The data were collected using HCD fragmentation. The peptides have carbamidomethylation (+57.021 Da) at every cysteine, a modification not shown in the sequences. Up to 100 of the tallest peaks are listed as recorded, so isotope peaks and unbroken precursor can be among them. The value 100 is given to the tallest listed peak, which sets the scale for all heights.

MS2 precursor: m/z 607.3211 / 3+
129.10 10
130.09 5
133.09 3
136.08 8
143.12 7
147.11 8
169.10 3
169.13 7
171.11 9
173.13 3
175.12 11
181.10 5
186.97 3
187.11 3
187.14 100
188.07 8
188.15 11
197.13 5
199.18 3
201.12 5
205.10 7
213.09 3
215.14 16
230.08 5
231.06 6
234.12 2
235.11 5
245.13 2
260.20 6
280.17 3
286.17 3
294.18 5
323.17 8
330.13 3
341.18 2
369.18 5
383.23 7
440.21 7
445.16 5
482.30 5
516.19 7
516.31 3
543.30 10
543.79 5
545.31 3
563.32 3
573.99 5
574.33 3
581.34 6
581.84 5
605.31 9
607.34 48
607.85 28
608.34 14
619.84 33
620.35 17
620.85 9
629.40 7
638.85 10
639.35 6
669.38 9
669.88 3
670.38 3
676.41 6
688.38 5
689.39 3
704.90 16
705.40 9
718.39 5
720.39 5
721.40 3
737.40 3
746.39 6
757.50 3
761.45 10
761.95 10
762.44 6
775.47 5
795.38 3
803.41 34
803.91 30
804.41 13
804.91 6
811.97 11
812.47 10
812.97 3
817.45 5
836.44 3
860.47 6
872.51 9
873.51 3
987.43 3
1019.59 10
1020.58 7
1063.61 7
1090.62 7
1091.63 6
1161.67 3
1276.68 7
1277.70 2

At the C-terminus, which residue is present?
Lysine, K.

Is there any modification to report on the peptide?
No, there is none to report.

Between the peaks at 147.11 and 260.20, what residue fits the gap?
The match is leucine or isoleucine (L/I): gap 113.09, residue mass 113.08.

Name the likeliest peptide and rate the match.
TLDDVDAAFDKIQQLK
How sure: 99%

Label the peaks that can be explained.
129.10  y1-18
130.09  y1-17
147.11  y1
187.14  a2
188.15  a2 iso1
197.13  b2-18
215.14  b2
260.20  y2
330.13  internal-DDV
445.16  internal-DDVD
516.31  y4
581.34  y10^2+
581.84  y10^2+ iso1
629.40  y5
638.85  y11^2+
639.35  y11^2+ iso1
688.38  y12^2+
757.50  y6
803.41  y14^2+
803.91  y14^2+ iso1
804.41  y14^2+ iso2
804.91  y14^2+ iso3
872.51  y7
873.51  y7 iso1
1019.59  y8
1020.58  y8 iso1
1090.62  y9
1091.63  y9 iso1
1161.67  y10
1276.68  y11

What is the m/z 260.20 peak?
Ion: y2. m/z: 260.20. Corresponds to the last 2 residues (LK), charge 1+.